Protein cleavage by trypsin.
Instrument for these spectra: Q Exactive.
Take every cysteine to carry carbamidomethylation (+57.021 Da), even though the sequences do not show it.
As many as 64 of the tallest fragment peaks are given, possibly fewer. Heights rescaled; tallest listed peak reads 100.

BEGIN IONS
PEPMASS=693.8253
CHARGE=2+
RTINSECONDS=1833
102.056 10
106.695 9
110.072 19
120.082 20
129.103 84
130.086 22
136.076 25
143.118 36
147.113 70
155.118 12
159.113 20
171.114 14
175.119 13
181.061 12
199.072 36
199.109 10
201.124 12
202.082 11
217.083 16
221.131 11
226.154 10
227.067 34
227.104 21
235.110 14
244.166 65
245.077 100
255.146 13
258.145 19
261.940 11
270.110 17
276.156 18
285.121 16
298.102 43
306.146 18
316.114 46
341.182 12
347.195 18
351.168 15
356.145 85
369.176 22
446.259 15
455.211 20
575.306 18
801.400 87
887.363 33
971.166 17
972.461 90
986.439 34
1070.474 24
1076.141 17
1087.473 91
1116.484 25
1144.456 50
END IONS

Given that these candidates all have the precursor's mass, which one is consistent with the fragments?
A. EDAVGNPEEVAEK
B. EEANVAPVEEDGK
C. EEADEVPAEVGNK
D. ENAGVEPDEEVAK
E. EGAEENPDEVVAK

A.

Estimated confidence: 99%
Peak assignments: b2 245.077, y9 972.461, y7 801.400, PEE internal 356.145, y1-H2O 129.103, y1 147.113, b3 316.114, b3-H2O 298.102, b2-H2O 227.067, y1-NH3 130.086, PEEV internal 455.211, y2-H2O 258.145, y2 276.156, y3 347.195, y5 575.306, a2 217.083, y4 446.259, a1 102.056